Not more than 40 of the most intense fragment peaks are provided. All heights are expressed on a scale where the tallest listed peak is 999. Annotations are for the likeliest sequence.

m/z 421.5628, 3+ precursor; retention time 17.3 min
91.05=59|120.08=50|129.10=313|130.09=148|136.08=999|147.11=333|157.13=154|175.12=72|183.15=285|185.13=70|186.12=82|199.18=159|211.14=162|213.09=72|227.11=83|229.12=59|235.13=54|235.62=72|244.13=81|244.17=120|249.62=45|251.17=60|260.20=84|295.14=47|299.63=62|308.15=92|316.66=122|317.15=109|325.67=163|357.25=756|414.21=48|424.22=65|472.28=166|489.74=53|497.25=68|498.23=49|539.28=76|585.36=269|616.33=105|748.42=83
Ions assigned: 147.11 -> y1 +K; 260.20 -> y2 +I; 357.25 -> y3 +P; 472.28 -> y4 +D; 585.36 -> y5 +L; 748.42 -> y6 +Y; 539.28 -> y9(2+) +NNT; 186.12 -> b2 +GK; 414.21 -> b4 +NN; 129.10 -> y1-18; 130.09 -> y1-17; 497.25 -> b5-18; 498.23 -> b5-17; 249.62 -> b5-17(2+); 183.15 -> int PI-28; 211.14 -> int PI; 213.09 -> int DP; 229.12 -> int LD; 136.08 -> imm. Y
Interpretation: GKNNTYLDPIK
Est. probability: 0.99
Formula: C56H91N15O18
Protein: TonB-dependent iron-siderophore receptor (VSAL_I0137, B6EP95)
Protein's organism: Aliivibrio salmonicida
Residues whose order the peaks leave open: G1-K2

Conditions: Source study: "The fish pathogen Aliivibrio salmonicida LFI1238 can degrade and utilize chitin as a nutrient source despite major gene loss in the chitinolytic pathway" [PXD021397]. The material is from Aliivibrio salmonicida LFI1238. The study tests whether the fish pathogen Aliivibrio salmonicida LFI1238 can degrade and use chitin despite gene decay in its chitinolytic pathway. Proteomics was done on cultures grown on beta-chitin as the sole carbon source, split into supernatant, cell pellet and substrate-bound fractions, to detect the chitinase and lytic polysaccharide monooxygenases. Cultures in minimal medium with 1% beta-chitin harvested at mid-exponential phase; supernatant, pellet and chitin-bound fractions; BugBuster lysis, TCA precipitation, short SDS-gel cleanup, in-gel trypsin digestion, C18 ZipTip; label-free LC-MS/MS on Q Exactive. Experimental condition: strain: LFI1238; medium: minimal medium with 1% beta-chitin as sole carbon source; time: mid-exponential phase. The enzyme used for digestion was trypsin. Instrument: Q Exactive (fragmentation by HCD).